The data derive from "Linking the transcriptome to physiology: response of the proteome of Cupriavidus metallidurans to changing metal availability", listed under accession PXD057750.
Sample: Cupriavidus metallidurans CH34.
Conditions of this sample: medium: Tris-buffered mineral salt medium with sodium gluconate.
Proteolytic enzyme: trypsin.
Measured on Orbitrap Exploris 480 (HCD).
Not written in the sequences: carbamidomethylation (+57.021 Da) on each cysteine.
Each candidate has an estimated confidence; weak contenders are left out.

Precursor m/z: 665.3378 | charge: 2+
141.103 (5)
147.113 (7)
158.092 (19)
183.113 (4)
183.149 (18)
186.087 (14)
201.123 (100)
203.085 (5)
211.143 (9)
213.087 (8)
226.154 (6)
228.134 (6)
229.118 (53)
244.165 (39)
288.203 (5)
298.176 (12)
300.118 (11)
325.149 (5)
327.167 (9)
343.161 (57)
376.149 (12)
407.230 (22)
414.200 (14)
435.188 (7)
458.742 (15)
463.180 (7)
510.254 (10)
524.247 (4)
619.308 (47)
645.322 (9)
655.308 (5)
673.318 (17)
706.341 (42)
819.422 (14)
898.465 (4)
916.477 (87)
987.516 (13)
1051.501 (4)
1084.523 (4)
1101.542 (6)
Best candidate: DLNAPISPDYPK, probability 99%
PTMs: none | Precursor error: -0.1 ppm | Share of listed intensity explained: 91% | Cleavages seen: 9 of 11 | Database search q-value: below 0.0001 | Neutral mass: 1328.661 Da | Stretches of unproven order: D1-L2, P8-D9
Explained peaks:
147.11,y1
158.09,NA-CO internal
183.15,PI-CO internal
186.09,NA internal
201.12,a2
211.14,PI internal
213.09,PD internal
226.15,y2-H2O
228.13,LN internal
229.12,b2
244.17,y2
298.18,PIS internal
300.12,SPD internal
325.15,b3-H2O
343.16,b3
376.15,PDY internal
407.23,y3
414.20,b4
458.74,y8 2+
463.18,SPDY internal
510.25,PISPD internal
619.31,y5
673.32,PISPDY internal
706.34,y6
819.42,y7
898.47,y8-H2O
916.48,y8
987.52,y9
1084.52,y10-NH3